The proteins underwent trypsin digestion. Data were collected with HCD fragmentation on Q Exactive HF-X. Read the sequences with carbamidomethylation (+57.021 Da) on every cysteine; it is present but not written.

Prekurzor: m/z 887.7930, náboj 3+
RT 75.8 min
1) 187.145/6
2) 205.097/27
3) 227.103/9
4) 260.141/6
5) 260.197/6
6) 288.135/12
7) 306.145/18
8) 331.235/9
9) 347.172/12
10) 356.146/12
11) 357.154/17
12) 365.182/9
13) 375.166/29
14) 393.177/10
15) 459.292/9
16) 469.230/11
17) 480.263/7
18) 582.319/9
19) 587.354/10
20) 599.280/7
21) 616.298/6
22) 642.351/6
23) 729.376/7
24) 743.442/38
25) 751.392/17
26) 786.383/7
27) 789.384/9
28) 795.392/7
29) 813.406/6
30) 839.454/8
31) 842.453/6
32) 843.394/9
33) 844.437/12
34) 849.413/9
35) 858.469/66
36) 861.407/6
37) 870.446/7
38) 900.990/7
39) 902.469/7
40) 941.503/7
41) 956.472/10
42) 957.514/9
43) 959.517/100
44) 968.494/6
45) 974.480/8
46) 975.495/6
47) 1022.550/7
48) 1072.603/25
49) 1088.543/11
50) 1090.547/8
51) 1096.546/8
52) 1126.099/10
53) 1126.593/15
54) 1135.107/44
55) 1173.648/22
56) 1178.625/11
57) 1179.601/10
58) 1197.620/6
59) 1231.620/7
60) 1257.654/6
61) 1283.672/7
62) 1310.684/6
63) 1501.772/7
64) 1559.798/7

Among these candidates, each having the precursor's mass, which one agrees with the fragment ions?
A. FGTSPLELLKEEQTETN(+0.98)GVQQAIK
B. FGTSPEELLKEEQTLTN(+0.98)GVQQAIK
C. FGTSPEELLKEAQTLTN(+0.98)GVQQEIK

Answer: B (FGTSPEELLKEEQTLTN(+0.98)GVQQAIK). Matched fragment ions of the b and y series: 16 for A, 23 for B and 14 for C.

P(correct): 0.99
Fragment ions:
205.097: b(2)
227.103: internal PE
260.197: y(2)
288.135: b(3)-18
306.145: b(3)
331.235: y(3)
356.146: internal PEE
365.182: a(4)
375.166: b(4)-18
393.177: b(4)
459.292: y(4)
469.230: internal PEEL
480.263: y(9)(2+)
587.354: y(5)
642.351: y(12)-18(2+)
743.442: y(7)
786.383: b(14)-18(2+)
795.392: b(14)(2+)
843.394: b(8)-18
844.437: y(15)(2+)
858.469: y(8)
861.407: b(8)
900.990: y(16)(2+)
941.503: y(9)-18
956.472: b(9)-18
959.517: y(9)
974.480: b(9)
1072.603: y(10)
1126.099: y(20)-18(2+)
1126.593: y(20)-17(2+)
1135.107: y(20)(2+)
1173.648: y(11)
1178.625: y(21)(2+)
1231.620: b(11)
1257.654: y(23)(2+)
1559.798: y(14)